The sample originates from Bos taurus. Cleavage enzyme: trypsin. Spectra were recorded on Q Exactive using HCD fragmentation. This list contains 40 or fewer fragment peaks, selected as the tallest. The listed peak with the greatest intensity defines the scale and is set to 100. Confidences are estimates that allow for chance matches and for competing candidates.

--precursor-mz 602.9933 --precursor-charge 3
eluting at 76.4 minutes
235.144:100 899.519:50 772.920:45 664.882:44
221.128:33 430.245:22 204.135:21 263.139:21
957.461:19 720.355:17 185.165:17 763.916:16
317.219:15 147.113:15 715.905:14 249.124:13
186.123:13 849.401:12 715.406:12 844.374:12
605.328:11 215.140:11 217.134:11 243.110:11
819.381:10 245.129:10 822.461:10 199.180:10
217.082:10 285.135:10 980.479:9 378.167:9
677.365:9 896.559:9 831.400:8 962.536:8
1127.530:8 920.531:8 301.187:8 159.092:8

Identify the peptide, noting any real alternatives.
YVDTPFGKPSDALVLGK
Match probability: 0.99

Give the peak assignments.
147.11	y1
186.12	y2-H2O
204.14	y2
217.08	int. DT
235.14	a2
245.13	b2-H2O
263.14	b2
317.22	y3
378.17	b3
430.25	int. PFGK
664.88	y13 2+
715.41	y14 2+
715.91	y14 2+ iso1
763.92	y15-H2O 2+
772.92	y15 2+
822.46	y16 2+
899.52	y9

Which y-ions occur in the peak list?
y1, y2, y3, y9, y13, y14, y15 and y16.

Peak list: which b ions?
b2 and b3.

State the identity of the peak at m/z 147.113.
That peak, m/z 147.113, is y1: the last residue (K), charge 1+.